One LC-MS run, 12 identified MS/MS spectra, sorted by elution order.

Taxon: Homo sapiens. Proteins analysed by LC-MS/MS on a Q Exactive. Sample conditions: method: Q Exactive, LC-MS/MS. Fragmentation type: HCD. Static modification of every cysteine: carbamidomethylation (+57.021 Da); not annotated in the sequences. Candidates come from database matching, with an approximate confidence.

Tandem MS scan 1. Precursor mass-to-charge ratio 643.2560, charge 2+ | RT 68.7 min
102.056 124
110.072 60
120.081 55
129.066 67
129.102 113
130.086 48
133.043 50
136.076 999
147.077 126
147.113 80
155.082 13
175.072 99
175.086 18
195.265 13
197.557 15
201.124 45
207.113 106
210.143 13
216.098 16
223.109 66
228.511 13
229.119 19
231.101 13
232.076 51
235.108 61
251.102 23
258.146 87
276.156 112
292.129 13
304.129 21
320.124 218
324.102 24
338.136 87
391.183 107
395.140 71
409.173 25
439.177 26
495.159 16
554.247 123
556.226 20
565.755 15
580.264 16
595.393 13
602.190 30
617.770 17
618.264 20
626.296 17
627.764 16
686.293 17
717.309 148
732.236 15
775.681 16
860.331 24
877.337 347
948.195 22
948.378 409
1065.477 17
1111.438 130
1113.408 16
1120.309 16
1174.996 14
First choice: SSYACYYDEK (very strong, 99%)
Modifications: only the fixed ones | Explained intensity: 85% | Protein match: Legumain (LGMN, Q99538) | Species: Homo sapiens | Observed mass: 1284.497 Da | Residues the ladder does not order: none
Peak labels: y1 = 147.113, y2 = 276.156, y3 = 391.183, y4 = 554.247, y5 = 717.309, y6 = 877.337, y6(2+) = 439.177, y7 = 948.378, y8 = 1111.438, y8(2+) = 556.226, b2 = 175.072, b3 = 338.136, b4 = 409.173, y1-H2O = 129.102, y1-NH3 = 130.086, y2-H2O = 258.146, b3-H2O = 320.124, a2 = 147.077, int(YA-CO) = 207.113, int(SY-CO) = 223.109, int(AC) = 232.076, int(YA) = 235.108, int(SY) = 251.102, int(CY) = 324.102, int(YAC) = 395.140, int(CYYD) = 602.190, imm(E) = 102.056, imm(C(cam)) = 133.043, imm(Y) = 136.076

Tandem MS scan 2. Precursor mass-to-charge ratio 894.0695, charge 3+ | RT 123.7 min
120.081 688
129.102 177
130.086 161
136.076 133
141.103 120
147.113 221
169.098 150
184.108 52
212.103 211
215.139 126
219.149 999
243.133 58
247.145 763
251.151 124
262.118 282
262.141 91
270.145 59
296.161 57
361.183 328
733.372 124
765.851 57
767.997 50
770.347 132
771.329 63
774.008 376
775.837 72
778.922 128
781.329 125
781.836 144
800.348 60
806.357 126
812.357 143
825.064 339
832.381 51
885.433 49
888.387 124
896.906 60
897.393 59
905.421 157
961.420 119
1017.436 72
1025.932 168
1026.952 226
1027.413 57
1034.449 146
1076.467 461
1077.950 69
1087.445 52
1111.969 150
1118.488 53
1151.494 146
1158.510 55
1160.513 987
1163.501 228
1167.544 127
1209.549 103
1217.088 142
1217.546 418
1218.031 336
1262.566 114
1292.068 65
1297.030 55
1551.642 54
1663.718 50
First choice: VFNPATEEELCQVEEGDKEDVDK (very strong, 99%)
Modifications: only the fixed ones | Explained intensity: 73% | Protein match: Aldehyde dehydrogenase 1A1 (ALDH1A1, P00352) | Species: Homo sapiens | Observed mass: 2679.187 Da | Residues the ladder does not order: V1-F2, C11-Q12, G16-D17, K18-D20
Peak labels: y1 = 147.113, y2 = 262.141, y6 = 733.372, y8 = 905.421, y9 = 1034.449, y10 = 1163.501, y11 = 1262.566, y13(2+) = 775.837, y14 = 1663.718, y14(2+) = 832.381, y15(2+) = 896.906, y16(2+) = 961.420, y17(2+) = 1025.932, y18(2+) = 1076.467, y19(2+) = 1111.969, y20(3+) = 774.008, y21(2+) = 1217.546, b2 = 247.145, b3 = 361.183, b9 = 1017.436, b20(2+) = 1160.513, y1-H2O = 129.102, y1-NH3 = 130.086, b20-H2O(2+) = 1151.494, a2 = 219.149, precursor-NH3(3+) = 888.387, int(PA-CO) = 141.103, int(PA) = 169.098, int(NP-CO) = 184.108, int(NP) = 212.103, int(EL-CO) = 215.139, int(EL) = 243.133, int(FN) = 262.118, int(PAT) = 270.145, imm(F) = 120.081

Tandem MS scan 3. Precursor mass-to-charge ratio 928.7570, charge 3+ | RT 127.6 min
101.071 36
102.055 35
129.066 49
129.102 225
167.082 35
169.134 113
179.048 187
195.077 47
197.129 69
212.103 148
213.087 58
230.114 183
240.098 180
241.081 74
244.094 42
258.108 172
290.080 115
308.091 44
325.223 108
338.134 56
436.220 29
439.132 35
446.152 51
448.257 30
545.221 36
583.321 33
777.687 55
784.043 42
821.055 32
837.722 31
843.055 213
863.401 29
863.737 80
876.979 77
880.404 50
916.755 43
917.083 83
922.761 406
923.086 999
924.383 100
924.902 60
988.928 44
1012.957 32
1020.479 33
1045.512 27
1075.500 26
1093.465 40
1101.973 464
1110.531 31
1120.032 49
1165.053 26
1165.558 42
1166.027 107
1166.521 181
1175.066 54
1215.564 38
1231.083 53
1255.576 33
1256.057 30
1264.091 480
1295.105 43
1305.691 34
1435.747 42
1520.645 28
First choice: QEPVKPEEGRDMANRIGAFGYMEC (strong, 90%)
Modifications: only the fixed ones | Explained intensity: 72% | Protein match: Transforming protein RhoA (RHOA, P61586) | Species: Homo sapiens | Observed mass: 2783.249 Da | Residues the ladder does not order: Q1-E2, P6-E7, E8-Y21
Peak labels: y1 = 179.048, y2 = 308.091, y3 = 439.132, y17(2+) = 988.928, y19(2+) = 1101.973, y20(2+) = 1166.027, y21(2+) = 1215.564, y22(2+) = 1264.091, y22(3+) = 843.055, b2 = 258.108, y2-H2O = 290.080, y19-NH3(2+) = 1093.465, y22-NH3(2+) = 1255.576, b2-H2O = 240.098, b2-NH3 = 241.081, b3-NH3 = 338.134, b4-H2O = 436.220, b21-NH3(2+) = 1165.053, b23-NH3(2+) = 1295.105, a1 = 101.071, a2 = 230.114, precursor-H2O(3+) = 922.761, precursor-NH3(3+) = 923.086, int(GA) = 129.066, int(PV-CO) = 169.134, int(PV) = 197.129, int(PVK) = 325.223, imm(E) = 102.055, b21-NH3(2+) isotope = 1165.558, y20(2+) isotope = 1166.521

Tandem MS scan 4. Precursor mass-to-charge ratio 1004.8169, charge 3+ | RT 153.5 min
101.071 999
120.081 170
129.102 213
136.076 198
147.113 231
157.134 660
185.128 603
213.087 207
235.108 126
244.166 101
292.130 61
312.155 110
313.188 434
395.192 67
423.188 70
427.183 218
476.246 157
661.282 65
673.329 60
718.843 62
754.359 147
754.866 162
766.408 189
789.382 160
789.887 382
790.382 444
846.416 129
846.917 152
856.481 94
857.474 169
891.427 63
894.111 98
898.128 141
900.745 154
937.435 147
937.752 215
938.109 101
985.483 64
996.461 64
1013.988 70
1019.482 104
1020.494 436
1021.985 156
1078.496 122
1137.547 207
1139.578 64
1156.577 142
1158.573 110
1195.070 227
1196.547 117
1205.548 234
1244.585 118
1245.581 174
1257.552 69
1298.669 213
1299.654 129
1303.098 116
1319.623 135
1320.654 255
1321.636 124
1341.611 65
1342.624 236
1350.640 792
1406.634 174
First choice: ALQPDVDSFPEGIHTSIGEQGMNLSGGQK (strong, 90%)
Modifications: none | Explained intensity: 49% | Protein match: ATP-binding cassette sub-family C member 6 (ABCC6, O95255) | Species: Homo sapiens | Observed mass: 3011.429 Da | Residues the ladder does not order: A1-L2, P4-D5, S8-F9, P10-I17, G18-E19, G21-L24, S25-Q28
Peak labels: y1 = 147.113, y5 = 476.246, y9 = 891.427, y10 = 1019.482, y12 = 1205.548, y20(2+) = 1020.494, y22(2+) = 1137.547, y23(2+) = 1195.070, y24(2+) = 1244.585, y26(2+) = 1350.640, b2 = 185.128, b3 = 313.188, y1-H2O = 129.102, y26-H2O(2+) = 1341.611, a2 = 157.134, int(PDV) = 312.155, int(PDVD) = 427.183, int(PDVDSF) = 661.282, imm(Q) = 101.071, imm(F) = 120.081

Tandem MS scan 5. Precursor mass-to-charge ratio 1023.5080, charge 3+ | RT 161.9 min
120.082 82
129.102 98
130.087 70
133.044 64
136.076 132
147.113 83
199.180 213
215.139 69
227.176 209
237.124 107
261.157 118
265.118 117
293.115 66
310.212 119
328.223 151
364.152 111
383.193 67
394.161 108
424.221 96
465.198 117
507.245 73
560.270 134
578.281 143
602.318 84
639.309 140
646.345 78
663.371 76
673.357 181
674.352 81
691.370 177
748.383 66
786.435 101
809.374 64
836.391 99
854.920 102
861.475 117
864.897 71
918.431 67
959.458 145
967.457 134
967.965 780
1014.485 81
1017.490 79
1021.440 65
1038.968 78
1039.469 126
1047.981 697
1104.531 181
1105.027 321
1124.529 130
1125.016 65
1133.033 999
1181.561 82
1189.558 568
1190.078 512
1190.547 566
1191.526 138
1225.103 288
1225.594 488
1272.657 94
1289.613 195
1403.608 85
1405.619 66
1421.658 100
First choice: LLTYEALGLCPEGQGATLVDRGDNTYGGK (very strong, 99%)
Modifications: only the fixed ones | Explained intensity: 76% | Protein match: Sterol carrier protein 2 (SCP2, P22307) | Species: Homo sapiens | Observed mass: 3067.502 Da | Residues the ladder does not order: P11-E12, G13-L18, V19-D20, R21-D23, N24-T25
Peak labels: y1 = 147.113, y3 = 261.157, y4 = 424.221, y6 = 639.309, y9 = 967.457, y11 = 1181.561, y17(2+) = 854.920, y19(2+) = 967.965, y20(2+) = 1047.981, y21(2+) = 1104.531, y22(2+) = 1133.033, y23(2+) = 1189.558, y24(2+) = 1225.103, y25(2+) = 1289.613, y27(2+) = 1421.658, b2 = 227.176, b3 = 328.223, b6 = 691.370, b8 = 861.475, y1-H2O = 129.102, y1-NH3 = 130.087, y19-NH3(2+) = 959.458, y20-H2O(2+) = 1038.968, y20-NH3(2+) = 1039.469, y22-NH3(2+) = 1124.529, b3-H2O = 310.212, b5-H2O = 602.318, b6-H2O = 673.357, b7-H2O = 786.435, a2 = 199.180, a6 = 663.371, precursor-H2O(3+) = 1017.490, int(LT) = 215.139, int(TY-CO) = 237.124, int(TY) = 265.118, int(YE) = 293.115, int(YEA) = 364.152, int(TYE) = 394.161, int(TYEA) = 465.198, int(LTYE) = 507.245, imm(C(cam)) = 133.044, imm(Y) = 136.076, y21(2+) isotope = 1105.027, y24(2+) isotope = 1225.594

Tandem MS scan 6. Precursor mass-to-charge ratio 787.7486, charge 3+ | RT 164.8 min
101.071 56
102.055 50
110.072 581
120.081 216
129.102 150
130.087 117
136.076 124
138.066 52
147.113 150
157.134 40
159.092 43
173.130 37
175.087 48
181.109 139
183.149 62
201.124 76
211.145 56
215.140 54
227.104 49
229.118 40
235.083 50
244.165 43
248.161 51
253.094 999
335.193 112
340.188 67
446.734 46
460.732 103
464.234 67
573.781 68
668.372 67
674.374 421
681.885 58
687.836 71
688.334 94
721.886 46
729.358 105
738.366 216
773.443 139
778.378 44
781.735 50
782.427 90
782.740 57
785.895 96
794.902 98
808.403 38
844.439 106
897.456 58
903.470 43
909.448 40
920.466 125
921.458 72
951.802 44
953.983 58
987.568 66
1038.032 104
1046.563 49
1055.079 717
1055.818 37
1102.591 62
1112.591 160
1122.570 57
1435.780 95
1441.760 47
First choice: HDPSDRLVPELDTIVPLESTK (very strong, 99%)
Modifications: none | Explained intensity: 76% | Protein match: Propionyl-CoA carboxylase beta chain, mitochondrial (PCCB, P05166) | Species: Homo sapiens | Observed mass: 2360.224 Da | Residues the ladder does not order: P3-V8, P9-E10, P16-L17
Peak labels: y1 = 147.113, y2 = 248.161, y3 = 335.193, y4 = 464.234, y6 = 674.374, y7 = 773.443, y9 = 987.568, y10 = 1102.591, y19(2+) = 1055.079, y20(2+) = 1112.591, b2 = 253.094, b8 = 920.466, b8(2+) = 460.732, b10(2+) = 573.781, b12(2+) = 687.836, b13(2+) = 738.366, b14(2+) = 794.902, b15(2+) = 844.439, y1-H2O = 129.102, y1-NH3 = 130.087, y3-H2O(2+) = 159.092, y19-NH3(2+) = 1046.563, b2-H2O = 235.083, b13-H2O(2+) = 729.358, b14-H2O(2+) = 785.895, precursor-H2O(3+) = 781.735, int(PL-CO) = 183.149, int(LD-CO) = 201.124, int(PL) = 211.145, int(TI) = 215.140, int(PE) = 227.104, int(LD) = 229.118, int(PEL) = 340.188, int(PSDRLV) = 668.372, imm(E) = 102.055, imm(H) = 110.072, b12(2+) isotope = 688.334

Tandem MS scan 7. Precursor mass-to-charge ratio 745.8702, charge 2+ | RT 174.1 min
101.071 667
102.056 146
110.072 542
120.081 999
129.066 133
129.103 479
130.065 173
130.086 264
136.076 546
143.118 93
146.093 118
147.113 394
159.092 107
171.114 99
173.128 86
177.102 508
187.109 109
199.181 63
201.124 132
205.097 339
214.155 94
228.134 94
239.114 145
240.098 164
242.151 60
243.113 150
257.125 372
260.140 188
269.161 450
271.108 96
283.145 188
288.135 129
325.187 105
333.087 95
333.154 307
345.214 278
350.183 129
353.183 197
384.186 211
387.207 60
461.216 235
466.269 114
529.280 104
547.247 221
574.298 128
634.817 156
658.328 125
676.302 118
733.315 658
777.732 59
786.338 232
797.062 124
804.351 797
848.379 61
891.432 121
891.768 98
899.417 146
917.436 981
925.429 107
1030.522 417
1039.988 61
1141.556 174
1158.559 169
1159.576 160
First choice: GFQQILAGEYDHL (very strong, 99%)
Modifications: none | Explained intensity: 64% | Protein match: ATP synthase F(1) complex subunit beta, mitochondrial (ATP5F1B, P06576) | Species: Homo sapiens | Observed mass: 1489.726 Da | Residues the ladder does not order: G1-F2, H12-L13
Peak labels: y2 = 269.161, y3 = 384.186, y4 = 547.247, y5 = 676.302, y6 = 733.315, y7 = 804.351, y8 = 917.436, y9 = 1030.522, b2 = 205.097, b3 = 333.154, b4 = 461.216, b5 = 574.298, y7-H2O = 786.338, y8-H2O = 899.417, y10-NH3 = 1141.556, y11-H2O(2+) = 634.817, a2 = 177.102, int(AG) = 129.066, int(QI-CO) = 214.155, int(QI) = 242.151, int(QQ) = 257.125, imm(Q) = 101.071, imm(E) = 102.056, imm(H) = 110.072, imm(F) = 120.081, imm(Y) = 136.076

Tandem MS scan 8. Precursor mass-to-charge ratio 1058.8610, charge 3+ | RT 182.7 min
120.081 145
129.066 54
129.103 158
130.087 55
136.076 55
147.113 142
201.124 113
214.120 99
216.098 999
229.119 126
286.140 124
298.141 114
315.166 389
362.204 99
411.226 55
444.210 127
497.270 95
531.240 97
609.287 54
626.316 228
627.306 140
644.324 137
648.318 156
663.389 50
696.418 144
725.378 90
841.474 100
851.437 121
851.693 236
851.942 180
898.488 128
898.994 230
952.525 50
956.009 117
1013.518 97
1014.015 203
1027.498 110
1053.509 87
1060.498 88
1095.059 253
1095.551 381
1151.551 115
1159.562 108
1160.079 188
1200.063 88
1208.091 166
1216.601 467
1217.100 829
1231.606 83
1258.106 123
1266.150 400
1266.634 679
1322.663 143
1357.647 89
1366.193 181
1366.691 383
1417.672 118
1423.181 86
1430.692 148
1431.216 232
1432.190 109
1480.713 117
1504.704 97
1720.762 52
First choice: TNVESLVNEYDDNGEGIILFRPSHLTNK (very strong, 99%)
Modifications: none | Explained intensity: 68% | Protein match: Protein disulfide-isomerase A3 (PDIA3, P30101) | Species: Homo sapiens | Observed mass: 3173.561 Da | Residues the ladder does not order: T1-N2, G14-I17, I18-F20, R21-L25, T26-N27
Peak labels: y1 = 147.113, y3 = 362.204, y8 = 952.525, y11(2+) = 663.389, y15(2+) = 841.474, y16(2+) = 898.488, y17(2+) = 956.009, y18(2+) = 1013.518, y19(2+) = 1095.059, y20(2+) = 1159.562, y21(2+) = 1216.601, y22(2+) = 1266.150, y23(2+) = 1322.663, y24(2+) = 1366.193, y25(2+) = 1430.692, b2 = 216.098, b3 = 315.166, b4 = 444.210, b5 = 531.240, b6 = 644.324, y1-H2O = 129.103, y1-NH3 = 130.087, y21-NH3(2+) = 1208.091, b3-NH3 = 298.141, b6-H2O = 626.316, b6-NH3 = 627.306, b7-H2O = 725.378, int(SL) = 201.124, int(NV) = 214.120, int(VE) = 229.119, imm(F) = 120.081, imm(Y) = 136.076, y16(2+) isotope = 898.994, y18(2+) isotope = 1014.015, y19(2+) isotope = 1095.551, y21(2+) isotope = 1217.100, y24(2+) isotope = 1366.691

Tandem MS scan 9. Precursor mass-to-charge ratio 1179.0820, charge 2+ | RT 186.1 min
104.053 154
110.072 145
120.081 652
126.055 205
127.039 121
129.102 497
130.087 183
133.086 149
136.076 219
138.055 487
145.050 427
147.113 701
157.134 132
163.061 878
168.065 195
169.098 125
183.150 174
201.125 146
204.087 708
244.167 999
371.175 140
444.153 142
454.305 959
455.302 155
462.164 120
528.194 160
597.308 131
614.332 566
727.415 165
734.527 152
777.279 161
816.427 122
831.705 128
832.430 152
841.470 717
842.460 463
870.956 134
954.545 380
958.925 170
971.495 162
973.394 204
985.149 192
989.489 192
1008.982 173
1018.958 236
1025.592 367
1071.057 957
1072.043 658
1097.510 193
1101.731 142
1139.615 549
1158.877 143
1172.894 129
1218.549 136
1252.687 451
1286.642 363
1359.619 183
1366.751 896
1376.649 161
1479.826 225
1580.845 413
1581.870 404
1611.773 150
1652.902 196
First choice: GGMSEEDATLNLNAINLCPLPK (very strong, 99%)
Modifications: only the fixed ones | Explained intensity: 44% | Protein match: Fructose-bisphosphate aldolase B (ALDOB, P05062) | Species: Homo sapiens | Observed mass: 2356.149 Da | Residues the ladder does not order: G1-E5, E6-A8, P19-L20
Peak labels: y1 = 147.113, y2 = 244.167, y4 = 454.305, y5 = 614.332, y6 = 727.415, y7 = 841.470, y8 = 954.545, y9 = 1025.592, y10 = 1139.615, y11 = 1252.687, y12 = 1366.751, y13 = 1479.826, b5 = 462.164, b8 = 777.279, b12 = 1218.549, y1-H2O = 129.102, y1-NH3 = 130.087, y5-NH3 = 597.308, b5-H2O = 444.153, b10-H2O = 973.394, int(LCP) = 371.175, imm(M) = 104.053

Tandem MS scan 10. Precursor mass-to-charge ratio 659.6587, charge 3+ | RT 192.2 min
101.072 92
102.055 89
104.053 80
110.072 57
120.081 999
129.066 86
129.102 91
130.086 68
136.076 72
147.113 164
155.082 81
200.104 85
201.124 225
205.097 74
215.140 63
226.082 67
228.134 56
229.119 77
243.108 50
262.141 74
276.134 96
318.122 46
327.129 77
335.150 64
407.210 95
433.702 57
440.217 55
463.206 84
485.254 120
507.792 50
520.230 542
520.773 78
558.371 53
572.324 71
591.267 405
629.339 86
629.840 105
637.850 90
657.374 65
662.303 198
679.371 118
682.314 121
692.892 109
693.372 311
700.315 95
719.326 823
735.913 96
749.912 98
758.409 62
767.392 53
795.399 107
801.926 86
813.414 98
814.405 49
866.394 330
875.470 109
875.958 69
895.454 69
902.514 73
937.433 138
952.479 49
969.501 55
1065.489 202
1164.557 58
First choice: ENTLNQLVGAAFGAAGQRC (very strong, 99%)
Modifications: only the fixed ones | Explained intensity: 63% | Protein match: Methylmalonate-semialdehyde/malonate-semialdehyde dehydrogenase [acylating], mitochondrial (ALDH6A1, Q02252) | Species: Homo sapiens | Observed mass: 1975.954 Da | Residues the ladder does not order: E1-L7, R18-C19
Peak labels: y2 = 335.150, y3 = 463.206, y4 = 520.230, y5 = 591.267, y6 = 662.303, y7 = 719.326, y8 = 866.394, y8(2+) = 433.702, y9 = 937.433, y11 = 1065.489, y12 = 1164.557, b7 = 813.414, b9 = 969.501, y2-NH3 = 318.122, b2-H2O = 226.082, b3-H2O = 327.129, b4-H2O = 440.217, b6-H2O = 682.314, b7-H2O = 795.399, b8-NH3 = 895.454, b9-NH3 = 952.479, a1 = 102.055, int(GA) = 129.066, int(GAA) = 200.104, int(FG) = 205.097, int(TL) = 215.140, int(LN) = 228.134, int(NQ) = 243.108, int(AFG) = 276.134, imm(Q) = 101.072, imm(F) = 120.081

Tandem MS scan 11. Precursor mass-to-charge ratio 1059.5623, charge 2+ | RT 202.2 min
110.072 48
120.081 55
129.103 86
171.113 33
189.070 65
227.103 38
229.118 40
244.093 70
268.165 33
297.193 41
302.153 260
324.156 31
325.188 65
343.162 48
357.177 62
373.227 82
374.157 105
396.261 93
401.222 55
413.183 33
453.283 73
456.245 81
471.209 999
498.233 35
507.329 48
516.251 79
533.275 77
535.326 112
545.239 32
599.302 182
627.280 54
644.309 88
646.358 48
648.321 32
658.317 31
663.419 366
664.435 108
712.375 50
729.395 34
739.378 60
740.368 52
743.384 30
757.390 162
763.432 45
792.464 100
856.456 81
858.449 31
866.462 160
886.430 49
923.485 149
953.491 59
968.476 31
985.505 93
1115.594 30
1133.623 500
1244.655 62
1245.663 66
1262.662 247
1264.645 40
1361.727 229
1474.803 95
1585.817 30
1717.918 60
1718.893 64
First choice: MGLVDQLVEPLGPGLKPPEE (very strong, 99%)
Modifications: none | Explained intensity: 75% | Protein match: Trifunctional enzyme subunit alpha, mitochondrial (HADHA, P40939) | Species: Homo sapiens | Observed mass: 2117.110 Da | Residues the ladder does not order: M1-G2, P10-L11, P13-L15, P18-E20
Peak labels: y3 = 374.157, y4 = 471.209, y5 = 599.302, y8 = 866.462, y9 = 923.485, y11 = 1133.623, y12 = 1262.662, y13 = 1361.727, y14 = 1474.803, y16 = 1717.918, b2 = 189.070, b3 = 302.153, b4 = 401.222, b5 = 516.251, b6 = 644.309, b7 = 757.390, b8 = 856.456, b9 = 985.505, y12-H2O = 1244.655, y14-NH3(2+) = 729.395, b5-H2O = 498.233, b6-NH3 = 627.280, b7-H2O = 739.378, b7-NH3 = 740.368, b9-NH3 = 968.476, a4 = 373.227, int(GL) = 171.113, int(EP) = 227.103, int(VE) = 229.118, int(DQ) = 244.093, int(PLG) = 268.165, int(PPE) = 324.156, int(LGPG) = 325.188, int(VDQ) = 343.162, int(DQL) = 357.177, int(PGLK) = 396.261, int(LVDQ) = 456.245, int(PLGPGL) = 535.326, y12-H2O isotope = 1245.663

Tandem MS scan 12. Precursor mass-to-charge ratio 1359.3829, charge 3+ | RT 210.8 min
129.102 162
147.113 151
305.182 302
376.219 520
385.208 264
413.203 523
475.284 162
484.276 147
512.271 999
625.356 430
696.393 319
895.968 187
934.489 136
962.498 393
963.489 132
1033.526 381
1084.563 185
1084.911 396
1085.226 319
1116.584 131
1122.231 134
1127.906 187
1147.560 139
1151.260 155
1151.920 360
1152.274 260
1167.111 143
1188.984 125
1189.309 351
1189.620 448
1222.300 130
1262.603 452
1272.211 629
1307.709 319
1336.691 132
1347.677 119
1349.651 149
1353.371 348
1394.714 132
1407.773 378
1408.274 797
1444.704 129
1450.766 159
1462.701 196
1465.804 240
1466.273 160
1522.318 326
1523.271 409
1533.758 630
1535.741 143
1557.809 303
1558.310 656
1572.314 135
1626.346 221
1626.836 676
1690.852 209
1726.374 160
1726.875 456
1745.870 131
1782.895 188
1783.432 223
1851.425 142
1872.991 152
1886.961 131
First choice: [Gln->pyro-Glu]-QSTLVIAEHANDSLAPITLNTITAATRLGGEVSCLVAGTK (very strong, 99%)
Modifications: cyclisation to pyroglutamate on the N-terminus | Explained intensity: 68% | Protein match: Electron transfer flavoprotein subunit alpha, mitochondrial (ETFA, P13804) | Species: Homo sapiens | Observed mass: 4075.127 Da | Residues the ladder does not order: Q1-L4, P16-I17, L19-I22, T23-E31, V32-L35, G38-T39
Peak labels: y1 = 147.113, y3 = 305.182, y4 = 376.219, y5 = 475.284, y9 = 934.489, y18(2+) = 895.968, y22(2+) = 1116.584, y23(2+) = 1167.111, y25(2+) = 1272.211, y26(2+) = 1307.709, y28(2+) = 1407.773, y30(2+) = 1522.318, y31(2+) = 1557.809, y32(2+) = 1626.346, y33(2+) = 1690.852, y34(2+) = 1726.374, b4 = 413.203, b5 = 512.271, b6 = 625.356, b7 = 696.393, b9 = 962.498, b10 = 1033.526, b11 = 1147.560, b12 = 1262.603, b13 = 1349.651, b14 = 1462.701, b15 = 1533.758, y1-H2O = 129.102, b14-H2O = 1444.704, b17-NH3 = 1726.875, a4 = 385.208, a5 = 484.276, precursor-H2O(3+) = 1353.371, y28(2+) isotope = 1408.274, y31(2+) isotope = 1558.310, y32(2+) isotope = 1626.836